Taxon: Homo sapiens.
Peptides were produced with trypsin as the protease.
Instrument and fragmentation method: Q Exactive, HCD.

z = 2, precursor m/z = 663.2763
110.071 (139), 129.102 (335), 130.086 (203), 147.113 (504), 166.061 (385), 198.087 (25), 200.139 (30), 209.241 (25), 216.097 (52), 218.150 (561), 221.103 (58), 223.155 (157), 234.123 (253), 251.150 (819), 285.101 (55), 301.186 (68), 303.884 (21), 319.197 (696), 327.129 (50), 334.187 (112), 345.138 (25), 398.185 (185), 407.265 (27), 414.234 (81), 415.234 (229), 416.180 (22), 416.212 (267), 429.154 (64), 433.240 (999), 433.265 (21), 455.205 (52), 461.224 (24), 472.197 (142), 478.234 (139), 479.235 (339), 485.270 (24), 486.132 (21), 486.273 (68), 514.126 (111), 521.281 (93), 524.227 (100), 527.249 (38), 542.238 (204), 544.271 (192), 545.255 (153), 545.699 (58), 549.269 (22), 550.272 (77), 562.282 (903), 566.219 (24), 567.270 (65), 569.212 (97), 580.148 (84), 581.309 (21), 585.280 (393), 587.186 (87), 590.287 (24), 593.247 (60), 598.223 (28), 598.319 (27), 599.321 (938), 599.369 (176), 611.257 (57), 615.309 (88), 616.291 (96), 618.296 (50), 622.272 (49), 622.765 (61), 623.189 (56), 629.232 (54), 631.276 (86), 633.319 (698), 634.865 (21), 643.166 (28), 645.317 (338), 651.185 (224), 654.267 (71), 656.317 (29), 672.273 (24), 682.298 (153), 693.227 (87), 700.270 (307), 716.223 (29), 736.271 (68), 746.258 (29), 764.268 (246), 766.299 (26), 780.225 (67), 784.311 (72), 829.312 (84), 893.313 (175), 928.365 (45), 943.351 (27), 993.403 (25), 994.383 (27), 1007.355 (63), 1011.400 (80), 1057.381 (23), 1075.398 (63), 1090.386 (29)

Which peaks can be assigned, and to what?
m/z 147.113: y1 +K
m/z 218.150: y2 +A
m/z 319.197: y3 +T
m/z 433.240: y4 +N
m/z 562.282: y5 +E
m/z 633.319: y6 +A
m/z 784.311: y7 +C[Trioxidation]
m/z 928.365: y9 +GS
m/z 1075.398: y10 +M[Oxidation]
m/z 251.150: b2 +IH
m/z 398.185: b3 +M[Oxidation]
m/z 455.205: b4 +G
m/z 542.238: b5 +S
m/z 693.227: b6 +C[Trioxidation]
m/z 764.268: b7 +A
m/z 893.313: b8 +E
m/z 1007.355: b9 +N
m/z 129.102: y1-H2O
m/z 130.086: y1-NH3
m/z 200.139: y2-H2O
m/z 301.186: y3-H2O
m/z 416.212: y4-NH3
m/z 544.271: y5-H2O
m/z 545.255: y5-NH3
m/z 615.309: y6-H2O
m/z 616.291: y6-NH3
m/z 766.299: y7-H2O
m/z 1011.400: y10-CH4SO
m/z 1057.381: y10-H2O
m/z 598.223: y11-NH3++
m/z 334.187: b3-CH4SO
m/z 524.227: b5-H2O
m/z 629.232: b6-CH4SO
m/z 700.270: b7-CH4SO
m/z 746.258: b7-H2O
m/z 829.312: b8-CH4SO
m/z 943.351: b9-CH4SO
m/z 1090.386: b10-H2O
m/z 545.699: b10-H2O++
m/z 223.155: a2
m/z 736.271: a7
m/z 631.276: precursor-CH4SO++
m/z 654.267: precursor-H2O++
m/z 198.087: internal-NT-H2O
m/z 216.097: internal-NT
m/z 285.101: internal-HM[Oxidation]
m/z 327.129: internal-ENT-H2O
m/z 345.138: internal-ENT
m/z 429.154: internal-HM[Oxidation]GS
m/z 110.071: immonium H

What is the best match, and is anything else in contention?
IHM[Oxidation]GSC[Trioxidation]AENTAK, 90%

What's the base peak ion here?
The identity of the m/z 433.240 peak is y4: the last 4 residues (NTAK), charge 1+.

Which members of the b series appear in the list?
b2, b3, b4, b5, b6, b7, b8 and b9.

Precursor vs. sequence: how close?
m/z (calc) = 663.2767; error = -0.5 ppm.

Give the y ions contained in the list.
y1, y2, y3, y4, y5, y6, y7, y9 and y10.